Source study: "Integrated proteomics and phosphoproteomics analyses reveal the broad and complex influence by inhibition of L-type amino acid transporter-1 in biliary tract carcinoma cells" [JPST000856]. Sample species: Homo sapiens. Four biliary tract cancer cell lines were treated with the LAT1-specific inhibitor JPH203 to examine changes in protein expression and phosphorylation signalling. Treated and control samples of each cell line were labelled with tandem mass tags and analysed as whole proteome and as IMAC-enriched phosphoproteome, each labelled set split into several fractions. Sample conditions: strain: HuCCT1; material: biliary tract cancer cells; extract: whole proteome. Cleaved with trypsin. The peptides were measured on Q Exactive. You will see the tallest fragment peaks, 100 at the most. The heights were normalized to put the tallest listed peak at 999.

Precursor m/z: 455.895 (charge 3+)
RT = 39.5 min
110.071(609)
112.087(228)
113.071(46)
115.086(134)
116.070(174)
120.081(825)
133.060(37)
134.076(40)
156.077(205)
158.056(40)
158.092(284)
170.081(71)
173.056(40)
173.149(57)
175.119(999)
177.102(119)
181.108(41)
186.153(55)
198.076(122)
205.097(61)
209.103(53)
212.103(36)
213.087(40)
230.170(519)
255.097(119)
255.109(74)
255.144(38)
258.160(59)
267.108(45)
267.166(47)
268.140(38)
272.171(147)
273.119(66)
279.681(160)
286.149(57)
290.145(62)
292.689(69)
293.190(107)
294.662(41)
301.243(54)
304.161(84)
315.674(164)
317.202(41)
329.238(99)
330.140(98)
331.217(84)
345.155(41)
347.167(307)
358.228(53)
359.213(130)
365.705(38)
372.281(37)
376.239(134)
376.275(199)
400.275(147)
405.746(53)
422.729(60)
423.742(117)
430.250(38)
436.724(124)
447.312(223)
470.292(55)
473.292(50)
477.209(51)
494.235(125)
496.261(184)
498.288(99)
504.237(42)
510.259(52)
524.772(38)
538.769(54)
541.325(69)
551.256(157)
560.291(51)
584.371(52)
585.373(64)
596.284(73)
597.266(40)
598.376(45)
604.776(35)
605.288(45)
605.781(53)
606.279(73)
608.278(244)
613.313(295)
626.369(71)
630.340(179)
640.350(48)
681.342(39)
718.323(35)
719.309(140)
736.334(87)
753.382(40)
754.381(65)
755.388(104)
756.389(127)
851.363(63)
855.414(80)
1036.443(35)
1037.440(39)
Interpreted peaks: 175.119: y1, 290.145: y2, 347.167: y3, 494.235: y4, 551.256: y5, 608.278: y6, 736.334: y7, 851.363: y8, 504.237: y9++, 359.213: b1, 258.160: b2++, 630.340: b3, 315.674: b3++, 436.724: b6++, 510.259: b7++, 538.769: b8++, 596.284: b9++, 158.092: y1-NH3, 273.119: y2-NH3, 330.140: y3-NH3, 477.209: y4-NH3, 718.323: y7-H2O, 719.309: y7-NH3, 498.288: b2-NH3, 613.313: b3-NH3, 855.414: b6-NH3, 331.217: a1, 173.056: int(GD), 177.102: int(GF-CO), 205.097: int(GF), 112.087: imm(R-NH3), 120.081: imm(F), 230.170: whole tag
Sequences that fit: {"[TMT6plex]-ERDQGGFGDR": "99%"}
PTMs: a TMT 6/10/11-plex tag on the N-terminus; Intensity explained: 52%; From protein: Far upstream element-binding protein 2 (KHSRP, Q92945); Protein's organism: Homo sapiens; Measured neutral mass: 1364.663 Da